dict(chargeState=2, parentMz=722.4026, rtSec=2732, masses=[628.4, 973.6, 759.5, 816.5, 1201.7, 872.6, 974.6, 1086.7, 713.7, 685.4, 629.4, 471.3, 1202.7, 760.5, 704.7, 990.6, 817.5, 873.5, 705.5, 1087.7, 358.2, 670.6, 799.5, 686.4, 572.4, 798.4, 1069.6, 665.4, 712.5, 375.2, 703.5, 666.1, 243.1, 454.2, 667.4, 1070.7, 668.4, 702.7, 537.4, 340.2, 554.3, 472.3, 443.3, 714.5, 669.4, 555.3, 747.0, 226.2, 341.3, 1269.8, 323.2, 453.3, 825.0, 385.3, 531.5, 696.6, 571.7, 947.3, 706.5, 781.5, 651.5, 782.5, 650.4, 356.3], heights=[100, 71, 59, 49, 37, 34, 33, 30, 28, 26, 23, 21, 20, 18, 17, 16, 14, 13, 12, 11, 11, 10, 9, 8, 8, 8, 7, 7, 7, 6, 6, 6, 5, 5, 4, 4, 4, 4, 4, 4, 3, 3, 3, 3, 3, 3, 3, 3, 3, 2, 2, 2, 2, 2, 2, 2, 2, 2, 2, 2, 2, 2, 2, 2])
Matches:
#1 NKDITLMPGVSIR (very strong)
Chemical formula: C62H110N18O19S | Theoretical neutral mass: 1442.7915 Da | Mass error: -0.6 ppm | Bond coverage: 10 of 12 | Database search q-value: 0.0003
Peaks accounted for: 375.2 [y3]; 531.5 [y5]; 628.4 [y6]; 759.5 [y7]; 872.6 [y8]; 973.6 [y9]; 1086.7 [y10]; 1201.7 [y11]; 665.4 [y12 2+]; 243.1 [b2]; 358.2 [b3]; 471.3 [b4]; 572.4 [b5]; 685.4 [b6]; 816.5 [b7]; 1069.6 [b10]; 1269.8 [b12]; 226.2 [b2-NH3]; 340.2 [b3-H2O]; 453.3 [b4-H2O]; 454.2 [b4-NH3]; 554.3 [b5-H2O]; 667.4 [b6-H2O]; 798.4 [b7-H2O]; 799.5 [b7-NH3]; 443.3 [a4]; 713.7 [prec-H2O 2+]; 472.3 [b4 M+1]; 629.4 [y6 M+1]; 686.4 [b6 M+1]; 760.5 [y7 M+1]; 817.5 [b7 M+1]; 873.5 [y8 M+1]; 974.6 [y9 M+1]; 1070.7 [b10 M+1]; 1087.7 [y10 M+1]; 1202.7 [y11 M+1]

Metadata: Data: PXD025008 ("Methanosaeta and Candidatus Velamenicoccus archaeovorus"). Experimental condition: run type: fraction series; organism: Methanosaeta and Candidatus Velamenicoccus archaeovorus (enrichment culture); material: cells; medium: methanogenic medium with limonene as carbon source; fraction: gel slice 02. The sample was digested using trypsin. Fragmentation by CID; spectra measured on LTQ Orbitrap Velos. Expect fragment mass errors of up to 0.5 m/z.